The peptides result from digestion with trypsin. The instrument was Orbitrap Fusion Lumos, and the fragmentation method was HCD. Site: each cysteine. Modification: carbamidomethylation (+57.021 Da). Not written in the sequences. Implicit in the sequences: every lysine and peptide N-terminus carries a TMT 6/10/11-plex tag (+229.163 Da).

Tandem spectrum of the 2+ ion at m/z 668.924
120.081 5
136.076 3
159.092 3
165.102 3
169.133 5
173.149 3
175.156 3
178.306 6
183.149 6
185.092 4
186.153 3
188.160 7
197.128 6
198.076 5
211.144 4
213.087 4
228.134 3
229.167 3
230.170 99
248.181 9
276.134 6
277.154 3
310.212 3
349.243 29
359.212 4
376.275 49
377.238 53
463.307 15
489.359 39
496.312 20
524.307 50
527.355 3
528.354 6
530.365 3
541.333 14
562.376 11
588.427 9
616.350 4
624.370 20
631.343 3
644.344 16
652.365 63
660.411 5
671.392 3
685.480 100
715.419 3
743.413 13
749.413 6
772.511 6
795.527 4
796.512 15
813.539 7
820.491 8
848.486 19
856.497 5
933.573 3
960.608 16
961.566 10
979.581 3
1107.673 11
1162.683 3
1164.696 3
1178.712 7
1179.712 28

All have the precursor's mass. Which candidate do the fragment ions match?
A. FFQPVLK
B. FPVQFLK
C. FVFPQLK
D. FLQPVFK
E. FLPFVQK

FFQPVLK, candidate A.

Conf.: very strong, 99%
Peak annotations: y4 685.480 | whole tag 230.170 | b3 652.365 | b1 377.238 | b2 524.307 | y1 376.275 | y2 489.359 | a1 349.243 | a3 624.370 | a2 496.312 | b5 848.486 | y6 960.608 | y5-NH3 796.512 | b6 961.566 | y3 588.427 | a5 820.491 | y5 813.539 | internal PV 197.128 | b4 749.413 | internal FQ 276.134 | p-NH3 2+ 660.411 | Imm-F 120.081 | internal PV-CO 169.133 | internal PVL 310.212 | a6 933.573